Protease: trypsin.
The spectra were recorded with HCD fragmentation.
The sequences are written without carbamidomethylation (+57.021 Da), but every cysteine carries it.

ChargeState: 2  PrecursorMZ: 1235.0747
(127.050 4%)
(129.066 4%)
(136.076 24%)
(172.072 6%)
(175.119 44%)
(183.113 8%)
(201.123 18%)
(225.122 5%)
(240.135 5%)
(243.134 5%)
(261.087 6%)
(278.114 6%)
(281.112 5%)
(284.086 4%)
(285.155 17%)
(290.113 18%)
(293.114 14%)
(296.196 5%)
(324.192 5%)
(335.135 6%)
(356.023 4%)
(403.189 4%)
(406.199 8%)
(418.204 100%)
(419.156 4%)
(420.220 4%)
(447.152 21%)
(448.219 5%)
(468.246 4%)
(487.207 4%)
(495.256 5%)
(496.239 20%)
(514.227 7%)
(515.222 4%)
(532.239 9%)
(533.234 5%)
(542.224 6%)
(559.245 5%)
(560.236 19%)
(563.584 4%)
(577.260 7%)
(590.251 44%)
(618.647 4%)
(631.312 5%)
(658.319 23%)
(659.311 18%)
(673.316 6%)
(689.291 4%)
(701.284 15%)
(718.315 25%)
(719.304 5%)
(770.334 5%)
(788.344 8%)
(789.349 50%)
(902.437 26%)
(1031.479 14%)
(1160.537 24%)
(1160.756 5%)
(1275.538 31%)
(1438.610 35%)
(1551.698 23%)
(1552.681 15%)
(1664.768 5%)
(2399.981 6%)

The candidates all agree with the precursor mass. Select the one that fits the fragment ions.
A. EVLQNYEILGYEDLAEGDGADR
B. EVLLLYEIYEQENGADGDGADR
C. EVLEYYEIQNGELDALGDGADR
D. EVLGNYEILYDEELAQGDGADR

D fits best. Matched b and y ions: 5 for A, 4 for B, 4 for C and 13 for D.

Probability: 0.98
Peak annotations:
* 175.119 = y1
* 418.204 = y4
* 533.234 = y5
* 590.251 = y6
* 718.315 = y7
* 789.349 = y8
* 902.437 = y9
* 1031.479 = y10
* 1160.537 = y11
* 1275.538 = y12
* 1438.610 = y13
* 1551.698 = y14
* 1664.768 = y15
* 515.222 = y5-H2O
* 701.284 = y7-NH3
* 324.192 = b3-H2O
* 495.256 = b5-H2O
* 496.239 = b5-NH3
* 658.319 = b6-H2O
* 659.311 = b6-NH3
* 788.344 = b7-NH3
* 201.123 = a2
* 129.066 = int GA
* 172.072 = int GN
* 225.122 = int EI-H2O
* 243.134 = int EI
* 278.114 = int NY
* 285.155 = int LGN
* 293.114 = int YE
* 335.135 = int GNY
* 406.199 = int YEI
* 448.219 = int LGNY
* 487.207 = int DEEL
* 136.076 = Imm-Y